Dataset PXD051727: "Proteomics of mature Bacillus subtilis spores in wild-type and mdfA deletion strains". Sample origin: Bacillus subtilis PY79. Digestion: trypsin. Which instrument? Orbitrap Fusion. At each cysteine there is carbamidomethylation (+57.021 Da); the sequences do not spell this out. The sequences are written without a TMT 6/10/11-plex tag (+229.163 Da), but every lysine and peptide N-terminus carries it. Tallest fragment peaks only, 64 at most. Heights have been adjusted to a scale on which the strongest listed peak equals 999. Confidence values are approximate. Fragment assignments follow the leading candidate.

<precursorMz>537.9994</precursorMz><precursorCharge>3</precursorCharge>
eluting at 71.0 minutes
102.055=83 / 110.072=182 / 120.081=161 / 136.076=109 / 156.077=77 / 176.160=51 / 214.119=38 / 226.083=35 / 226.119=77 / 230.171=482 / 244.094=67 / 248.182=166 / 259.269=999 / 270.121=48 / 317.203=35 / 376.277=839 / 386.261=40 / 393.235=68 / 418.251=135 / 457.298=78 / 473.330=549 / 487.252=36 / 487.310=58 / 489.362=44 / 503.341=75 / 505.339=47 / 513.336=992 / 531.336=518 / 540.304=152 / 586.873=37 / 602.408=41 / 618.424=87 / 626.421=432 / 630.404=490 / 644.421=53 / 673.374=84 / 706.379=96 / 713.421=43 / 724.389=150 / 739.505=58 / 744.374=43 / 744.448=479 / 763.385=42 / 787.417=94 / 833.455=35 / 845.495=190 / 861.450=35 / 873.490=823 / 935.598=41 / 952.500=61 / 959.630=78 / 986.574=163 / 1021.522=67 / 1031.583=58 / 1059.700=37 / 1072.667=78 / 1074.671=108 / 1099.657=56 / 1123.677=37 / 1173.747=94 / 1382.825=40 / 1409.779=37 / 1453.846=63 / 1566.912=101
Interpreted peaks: y1 376.28, y2 513.34, y3 626.42, y4 739.51, b1 317.20, b2 418.25, b3 531.34, b4 630.40, b5 744.45, b6 873.49, b7 986.57, b8 1099.66, a3 503.34, a4 602.41, a6 845.50, int(VN) 214.12, int(NE-H2O) 226.08, int(NE) 244.09, immonium E 102.06, immonium H 110.07, tag ion 230.17
Top candidate: STLVNEILHK, firm
Molecular formula: C67[13C]8H128N16[15N]2O20
Mass error: +0.1 ppm
Matched intensity: 58%
Bonds covered: 9 of 9
Source protein: UvrABC system protein A (uvrA, O34863)
Protein positions: 646-655
Measured neutral mass: 1610.976 Da
Stretches of unproven order: none